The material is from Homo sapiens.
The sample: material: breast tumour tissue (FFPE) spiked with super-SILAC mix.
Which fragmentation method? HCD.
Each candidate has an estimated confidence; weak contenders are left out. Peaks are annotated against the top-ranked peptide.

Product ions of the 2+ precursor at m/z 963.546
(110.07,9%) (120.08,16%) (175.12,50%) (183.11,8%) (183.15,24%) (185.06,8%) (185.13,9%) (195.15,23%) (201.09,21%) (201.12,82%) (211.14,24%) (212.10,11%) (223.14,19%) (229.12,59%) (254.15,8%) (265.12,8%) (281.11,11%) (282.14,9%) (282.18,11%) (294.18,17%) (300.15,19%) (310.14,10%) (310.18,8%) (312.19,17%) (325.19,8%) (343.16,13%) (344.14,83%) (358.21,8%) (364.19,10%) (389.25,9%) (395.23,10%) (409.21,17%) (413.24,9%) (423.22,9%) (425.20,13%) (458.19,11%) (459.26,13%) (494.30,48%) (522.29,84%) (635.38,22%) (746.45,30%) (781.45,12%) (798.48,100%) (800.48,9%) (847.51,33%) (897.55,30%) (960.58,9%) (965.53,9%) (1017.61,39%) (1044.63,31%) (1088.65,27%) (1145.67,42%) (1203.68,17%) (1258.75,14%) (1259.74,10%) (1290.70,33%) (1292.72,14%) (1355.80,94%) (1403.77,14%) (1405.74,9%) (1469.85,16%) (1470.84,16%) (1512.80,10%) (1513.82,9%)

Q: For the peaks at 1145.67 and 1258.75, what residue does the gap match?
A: A difference of 113.08 is observed; it matches leucine or isoleucine (L/I), residue mass 113.08.

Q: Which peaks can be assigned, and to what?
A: 120.08 F immonium, 175.12 y1+, 183.15 int. PL-CO, 185.13 int. AI, 201.12 a2+, 211.14 int. PL, 212.10 int. NP, 229.12 b2+, 282.18 int. PAI, 294.18 int. PLT-H2O, 312.19 int. PLT, 325.19 int. LNP, 343.16 int. DLN, 344.14 b3+, 459.26 int. PLTF, 781.45 y8-NH3+, 798.48 y8+, 897.55 y9+, 1044.63 y10+, 1145.67 y11+, 1258.75 y12+, 1355.80 y13+, 1469.85 y14+, 1470.84 y14+ isotope

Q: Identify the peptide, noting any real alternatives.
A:
  DLDLNPLTFVPAIASAIR | almost certain, 99%

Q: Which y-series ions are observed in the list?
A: y1, y8, y9, y10, y11, y12, y13 and y14.

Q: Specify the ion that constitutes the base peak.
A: For m/z 798.48, the assignment is y8+: the last 8 residues (PAIASAIR), charge 1+.